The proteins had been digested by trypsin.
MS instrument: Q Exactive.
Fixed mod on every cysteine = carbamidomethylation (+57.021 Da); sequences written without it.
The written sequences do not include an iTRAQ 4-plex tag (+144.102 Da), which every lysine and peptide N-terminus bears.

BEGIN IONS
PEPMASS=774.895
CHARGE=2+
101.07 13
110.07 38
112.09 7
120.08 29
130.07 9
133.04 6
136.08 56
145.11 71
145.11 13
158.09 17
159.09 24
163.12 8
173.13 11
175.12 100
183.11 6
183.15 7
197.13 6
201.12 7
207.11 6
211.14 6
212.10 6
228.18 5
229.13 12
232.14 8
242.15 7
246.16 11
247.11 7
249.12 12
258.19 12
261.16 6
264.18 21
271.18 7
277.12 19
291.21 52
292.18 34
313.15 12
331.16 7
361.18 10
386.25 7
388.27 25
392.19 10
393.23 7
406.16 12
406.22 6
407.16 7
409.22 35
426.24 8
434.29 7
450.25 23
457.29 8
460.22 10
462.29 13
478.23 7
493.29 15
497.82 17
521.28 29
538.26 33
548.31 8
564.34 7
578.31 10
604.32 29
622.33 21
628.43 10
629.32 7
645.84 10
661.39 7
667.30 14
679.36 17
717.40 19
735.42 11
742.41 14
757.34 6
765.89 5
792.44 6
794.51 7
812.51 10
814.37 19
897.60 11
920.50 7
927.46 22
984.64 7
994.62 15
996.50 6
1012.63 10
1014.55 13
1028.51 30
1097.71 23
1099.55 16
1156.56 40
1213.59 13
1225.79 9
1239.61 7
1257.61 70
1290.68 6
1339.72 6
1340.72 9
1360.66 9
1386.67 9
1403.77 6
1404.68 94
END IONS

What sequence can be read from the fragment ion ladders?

The precursor appears at m/z 774.895 with charge 2+; its neutral mass is 1547.775 Da.

The y ladder begins at 19.018 (water plus a proton) and is read from the C-terminus:
y1 175.12: +156.10 = R
y2 246.16: +71.04 = A
y3 409.22: +163.06 = Y
y4 538.26: +129.04 = E
y5 667.30: +129.04 = E
y6 814.37: +147.07 = F
y7 927.46: +113.09 = L/I
y8 1028.51: +101.05 = T
y9 1099.55: +71.04 = A
y10 1156.56: +57.01 = G
y11 1257.61: +101.05 = T
The last y ion falls 291.17 short of MH+, which corresponds to F with the terminal +144.10

b series, read from the N-terminus, beginning at a proton (1.007):
b1 292.18: +291.17 = F with the terminal +144.10
b2 393.23: +101.05 = T
b3 450.25: +57.02 = G
b4 521.28: +71.03 = A
b5 622.33: +101.05 = T
b6 735.42: +113.09 = L/I

The match is FTGATIFEEYAR (calculated mass 1547.774 Da). The steps do not tell L from I, so the letters chosen there are not shown by the ladders.

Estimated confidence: confident, 99%
Fragment matches:
ion	m/z
y1	175.12
y2	246.16
y3	409.22
y4	538.26
y5	667.30
y6	814.37
y7	927.46
y8	1028.51
y9	1099.55
y10	1156.56
y11	1257.61
b1	292.18
b2	393.23
b3	450.25
b4	521.28
b5	622.33
b6	735.42
y1-NH3	158.09
y2-NH3	229.13
y3-NH3	392.19
y11-H2O	1239.61
b5-H2O	604.32
b6-H2O	717.40
a1	264.18
a4	493.29
p-H2O 2+	765.89
internal-FE-CO	249.12
internal-IF	261.16
internal-FE	277.12
internal-TGAT	331.16
internal-FEE	406.16
R-NH3 immonium	112.09
F immonium	120.08
Y immonium	136.08
intact tag	145.11